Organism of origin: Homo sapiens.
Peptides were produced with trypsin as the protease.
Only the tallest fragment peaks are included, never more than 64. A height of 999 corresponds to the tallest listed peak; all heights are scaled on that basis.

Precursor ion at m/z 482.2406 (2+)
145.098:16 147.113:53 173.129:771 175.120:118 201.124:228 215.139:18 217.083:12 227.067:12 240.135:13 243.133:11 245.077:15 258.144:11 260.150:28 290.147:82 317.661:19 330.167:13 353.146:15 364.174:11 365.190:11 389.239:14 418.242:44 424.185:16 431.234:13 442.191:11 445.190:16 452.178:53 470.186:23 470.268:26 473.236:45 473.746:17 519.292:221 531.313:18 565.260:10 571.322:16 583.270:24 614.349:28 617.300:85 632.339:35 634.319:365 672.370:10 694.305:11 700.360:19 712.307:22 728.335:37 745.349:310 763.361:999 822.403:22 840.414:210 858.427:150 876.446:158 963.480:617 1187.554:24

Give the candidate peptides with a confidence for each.
  SLEDTKN(+0.98)R: 0.99

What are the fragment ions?
175.120: y1, 290.147: y2, 418.242: y3, 519.292: y4, 260.150: y4^2, 634.319: y5, 317.661: y5^2, 763.361: y6, 876.446: y7, 201.124: b2, 330.167: b3, 445.190: b4, 745.349: y6-H2O, 858.427: y7-H2O, 173.129: a2, 473.236: precursor-H2O^2, 963.480: precursor, 217.083: int(DT), 227.067: int(ED-H2O), 245.077: int(ED)